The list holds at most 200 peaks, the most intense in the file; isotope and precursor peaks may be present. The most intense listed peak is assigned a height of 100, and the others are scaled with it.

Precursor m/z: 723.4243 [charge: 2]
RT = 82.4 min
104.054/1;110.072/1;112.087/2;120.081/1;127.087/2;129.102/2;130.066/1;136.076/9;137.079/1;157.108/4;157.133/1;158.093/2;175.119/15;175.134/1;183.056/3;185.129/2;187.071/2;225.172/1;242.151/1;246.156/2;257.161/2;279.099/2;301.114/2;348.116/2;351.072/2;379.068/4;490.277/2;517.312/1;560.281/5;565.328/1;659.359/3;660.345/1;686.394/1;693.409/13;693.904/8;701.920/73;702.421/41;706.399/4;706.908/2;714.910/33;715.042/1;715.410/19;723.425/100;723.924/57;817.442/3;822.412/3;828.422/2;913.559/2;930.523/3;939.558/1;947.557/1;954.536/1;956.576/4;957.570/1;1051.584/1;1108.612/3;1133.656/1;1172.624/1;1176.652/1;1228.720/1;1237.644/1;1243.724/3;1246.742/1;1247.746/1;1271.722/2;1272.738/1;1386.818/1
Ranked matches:
  RIGYPVMIK(+43.01)AVR (confidence 90%)
Mods: carbamylation on K9
Elemental formula: C65H112N20O15S
Theoretical neutral mass: 1444.8337 Da
Precursor mass error: +0.3 ppm
Protein's organism: Homo sapiens
Measured neutral mass: 1444.834 Da
Order not fixed by the main ion series: R1-I2, G3-Y4, P5-V6, K9-V11
Assigned peaks: immonium M (104.054); immonium R-17 (112.087); immonium Y (136.076); immonium Y iso1 (137.079); y1-18 (157.108); y1-17 (158.093); y1 (175.119); y2-17 (257.161); b4 (490.277); b6 (686.394); parent-17^2 (714.910); parent-17^2 iso1 (715.410); parent^2 (723.425); parent^2 iso1 (723.924); b7 (817.442); b8 (930.523); y8-17 (939.558); y8 (956.576); y10 (1176.652); b11 (1271.722)

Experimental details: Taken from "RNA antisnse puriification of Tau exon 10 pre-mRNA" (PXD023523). Sample species: Homo sapiens. Recorded for this sample: strain: SH-SY5Y; material: cells; genotype: stably expressing Tau minigene; treatment: Tau minigene pre-mRNA probe pull-down; extract: RNA antisense purification after UV crosslinking. The peptides come from proteins digested with trypsin. Fragment spectra were generated by HCD and measured on Q Exactive HF.